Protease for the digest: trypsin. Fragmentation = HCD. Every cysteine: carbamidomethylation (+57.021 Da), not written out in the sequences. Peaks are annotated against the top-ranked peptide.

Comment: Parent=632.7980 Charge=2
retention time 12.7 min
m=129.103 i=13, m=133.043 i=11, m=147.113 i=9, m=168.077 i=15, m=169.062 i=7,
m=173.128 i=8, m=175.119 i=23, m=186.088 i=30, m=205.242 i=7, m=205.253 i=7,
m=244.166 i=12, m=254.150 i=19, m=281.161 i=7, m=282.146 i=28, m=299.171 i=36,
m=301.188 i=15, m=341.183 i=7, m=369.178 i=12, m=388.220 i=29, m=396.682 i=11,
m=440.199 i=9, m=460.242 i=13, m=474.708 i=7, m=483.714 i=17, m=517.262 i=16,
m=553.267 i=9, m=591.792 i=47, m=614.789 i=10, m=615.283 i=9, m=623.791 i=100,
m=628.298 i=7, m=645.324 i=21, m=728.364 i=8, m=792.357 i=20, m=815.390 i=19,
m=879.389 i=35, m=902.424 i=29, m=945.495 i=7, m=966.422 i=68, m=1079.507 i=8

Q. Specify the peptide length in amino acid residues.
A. Peptide length = 12 residues.

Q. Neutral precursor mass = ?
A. 1263.581 Da, where the mass equals 2 times (m/z − 1.00728).

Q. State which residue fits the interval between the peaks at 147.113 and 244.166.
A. A residue mass of 97.053, that of proline (P), matches the observed gap of 97.053.

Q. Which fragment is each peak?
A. y1-H2O 129.103 | y1 147.113 | b2-H2O 168.077 | b2-NH3 169.062 | b2 186.088 | y2 244.166 | b3-H2O 281.161 | b3-NH3 282.146 | b3 299.171 | y3 301.188 | b4-NH3 369.178 | y4 388.220 | y7²⁺ 396.682 | y8²⁺ 440.199 | y9-H2O²⁺ 474.708 | y9²⁺ 483.714 | y5 517.262 | precursor-H2O²⁺ 623.791 | y6-NH3 628.298 | y6 645.324 | y7 792.357 | y8-CH4SO 815.390 | y8 879.389 | y9-CH4SO 902.424 | y9 966.422 | y10 1079.507

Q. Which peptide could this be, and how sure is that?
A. QGISSM(+15.99)QESGPK (secure)

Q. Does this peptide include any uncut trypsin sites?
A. None present.

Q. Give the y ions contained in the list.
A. y1, y2, y3, y4, y5, y6, y7, y8, y9 and y10.

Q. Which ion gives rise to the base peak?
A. That's precursor-H2O²⁺ at m/z 623.791, in other words the whole peptide after loss of water.

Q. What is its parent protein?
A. Transcription initiation factor IIE subunit beta (GTF2E2, P29084), residues 240 to 251.